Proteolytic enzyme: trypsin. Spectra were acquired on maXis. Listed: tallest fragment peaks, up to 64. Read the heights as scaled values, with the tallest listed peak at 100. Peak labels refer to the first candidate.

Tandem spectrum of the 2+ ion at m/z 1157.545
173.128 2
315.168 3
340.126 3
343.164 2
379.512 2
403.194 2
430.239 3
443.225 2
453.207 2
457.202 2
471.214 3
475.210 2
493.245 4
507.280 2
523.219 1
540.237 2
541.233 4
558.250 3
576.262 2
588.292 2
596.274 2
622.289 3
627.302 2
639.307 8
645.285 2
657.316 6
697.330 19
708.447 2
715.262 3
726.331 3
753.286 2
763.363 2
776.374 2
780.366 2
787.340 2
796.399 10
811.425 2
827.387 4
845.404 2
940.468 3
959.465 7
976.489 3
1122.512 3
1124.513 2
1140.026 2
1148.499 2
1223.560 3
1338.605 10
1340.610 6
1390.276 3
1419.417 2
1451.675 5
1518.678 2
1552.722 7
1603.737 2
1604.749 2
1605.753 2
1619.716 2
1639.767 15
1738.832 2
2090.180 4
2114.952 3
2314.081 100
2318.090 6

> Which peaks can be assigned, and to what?
493.245: y4
697.330: y6
796.399: y7
959.465: y8
1122.512: y9
1223.560: y10
1338.605: y11
1451.675: y12
1552.722: y13
1639.767: y14
1738.832: y15
315.168: b3
576.262: b6
976.489: b10
1518.678: b14
471.214: b5-H2O
558.250: b6-H2O
657.316: b7-H2O
845.404: b9-H2O
173.128: a2
2314.081: p

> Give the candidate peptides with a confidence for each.
- TVNSSSVSTIDTYYVGFNMTK: high